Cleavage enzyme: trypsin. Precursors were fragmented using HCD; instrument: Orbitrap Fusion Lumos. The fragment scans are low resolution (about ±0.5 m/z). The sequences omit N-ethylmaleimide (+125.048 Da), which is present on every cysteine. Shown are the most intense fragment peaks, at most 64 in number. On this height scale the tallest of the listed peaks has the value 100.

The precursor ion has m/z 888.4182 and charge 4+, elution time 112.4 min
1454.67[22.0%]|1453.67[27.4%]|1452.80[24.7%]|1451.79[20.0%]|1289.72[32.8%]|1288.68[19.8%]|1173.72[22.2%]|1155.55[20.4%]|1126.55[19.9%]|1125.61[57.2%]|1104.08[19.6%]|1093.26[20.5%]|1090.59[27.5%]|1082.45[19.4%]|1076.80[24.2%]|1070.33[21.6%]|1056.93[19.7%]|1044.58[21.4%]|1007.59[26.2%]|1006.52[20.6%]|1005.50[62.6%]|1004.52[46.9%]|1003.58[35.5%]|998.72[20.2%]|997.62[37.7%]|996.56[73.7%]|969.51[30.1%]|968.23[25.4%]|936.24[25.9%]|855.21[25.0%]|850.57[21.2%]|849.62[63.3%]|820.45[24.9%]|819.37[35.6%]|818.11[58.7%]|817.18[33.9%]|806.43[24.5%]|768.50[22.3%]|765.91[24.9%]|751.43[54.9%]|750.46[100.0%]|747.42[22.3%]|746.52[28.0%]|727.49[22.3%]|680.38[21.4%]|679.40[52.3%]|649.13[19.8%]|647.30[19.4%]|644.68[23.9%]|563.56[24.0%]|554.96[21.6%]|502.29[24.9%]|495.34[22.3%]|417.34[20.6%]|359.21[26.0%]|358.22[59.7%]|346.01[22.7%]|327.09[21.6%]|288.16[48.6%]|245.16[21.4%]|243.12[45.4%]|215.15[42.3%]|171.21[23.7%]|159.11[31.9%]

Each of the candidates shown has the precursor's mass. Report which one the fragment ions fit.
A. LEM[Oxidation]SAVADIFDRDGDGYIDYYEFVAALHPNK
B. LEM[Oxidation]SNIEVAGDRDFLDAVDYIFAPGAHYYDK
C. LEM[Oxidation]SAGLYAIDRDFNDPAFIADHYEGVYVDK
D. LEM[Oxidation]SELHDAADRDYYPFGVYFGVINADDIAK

Option A: LEM[Oxidation]SAVADIFDRDGDGYIDYYEFVAALHPNK.

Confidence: very high, 99%
Labelled peaks: [(215.15, "a2"), (243.12, "b2"), (358.22, "y3"), (417.34, "b8^2+"), (495.34, "y4"), (563.56, "y10^2+"), (647.30, "b6"), (679.40, "y6"), (680.38, "y6 M+1"), (750.46, "y7"), (751.43, "y7 M+1"), (849.62, "y8"), (850.57, "y8 M+1"), (855.21, "b16^2+"), (936.24, "b17^2+"), (996.56, "y9"), (997.62, "y9 M+1"), (1125.61, "y10"), (1126.55, "y10 M+1"), (1288.68, "y11"), (1451.79, "y12"), (1452.80, "y25^2+")]